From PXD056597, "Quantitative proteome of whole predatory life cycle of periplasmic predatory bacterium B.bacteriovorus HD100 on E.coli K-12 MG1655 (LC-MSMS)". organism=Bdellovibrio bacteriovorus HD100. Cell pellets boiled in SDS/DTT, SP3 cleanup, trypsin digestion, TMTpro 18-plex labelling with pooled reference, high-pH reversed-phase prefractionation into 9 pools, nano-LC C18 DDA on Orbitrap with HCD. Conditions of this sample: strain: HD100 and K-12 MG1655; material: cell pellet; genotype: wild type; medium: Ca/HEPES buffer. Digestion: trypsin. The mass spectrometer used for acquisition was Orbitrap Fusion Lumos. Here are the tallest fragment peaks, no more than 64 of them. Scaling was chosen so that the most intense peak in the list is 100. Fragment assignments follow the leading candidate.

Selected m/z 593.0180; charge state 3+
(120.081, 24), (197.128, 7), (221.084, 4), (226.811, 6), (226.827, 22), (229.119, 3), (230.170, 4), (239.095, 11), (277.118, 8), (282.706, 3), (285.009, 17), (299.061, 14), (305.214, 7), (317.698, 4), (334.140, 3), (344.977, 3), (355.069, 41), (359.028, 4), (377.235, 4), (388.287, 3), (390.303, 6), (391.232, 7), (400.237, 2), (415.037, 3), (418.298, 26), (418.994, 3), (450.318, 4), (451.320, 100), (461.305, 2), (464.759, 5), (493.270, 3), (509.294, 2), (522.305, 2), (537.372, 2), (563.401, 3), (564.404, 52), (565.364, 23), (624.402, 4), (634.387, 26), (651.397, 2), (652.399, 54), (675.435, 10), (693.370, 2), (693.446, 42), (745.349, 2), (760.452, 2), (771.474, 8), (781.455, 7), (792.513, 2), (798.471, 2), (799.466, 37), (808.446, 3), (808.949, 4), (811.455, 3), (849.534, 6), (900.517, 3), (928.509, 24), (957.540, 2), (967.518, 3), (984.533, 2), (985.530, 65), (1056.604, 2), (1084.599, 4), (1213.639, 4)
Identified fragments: y1 +K(+304.21) = 451.320; y2 +L = 564.404; y2++ = 282.706; y3 +E = 693.446; y4 +V = 792.513; y5 +G = 849.534; b1 +(+304.21)-L = 418.298; b2 +F = 565.364; b3 +S = 652.399; b4 +F = 799.466; b5 +E = 928.509; b6 +G = 985.530; b7 +V = 1084.599; b8 +E = 1213.639; y3-H2O = 675.435; b3-H2O = 634.387; b4-H2O = 781.455; b6-H2O = 967.518; a1 = 390.303; a2 = 537.372; a3 = 624.402; a4 = 771.474; a5 = 900.517; a6 = 957.540; a7 = 1056.604; int. VE = 229.119; int. FE = 277.118; int. FEG = 334.140; F immonium = 120.081; intact tag = 305.214
Match: (+304.21)-LFSFEGVELK(+304.21)
Conf.: 99%
Formula: C72[13C]14H135N13[15N]4O22; Monoisotopic mass: 1776.0319 Da; Error: +0.2 ppm; Explained intensity: 74%; Source protein: ATP-dependent Clp protease ATP-binding subunit ClpX (clpX, Q6MH12); Organism: Bdellovibrio bacteriovorus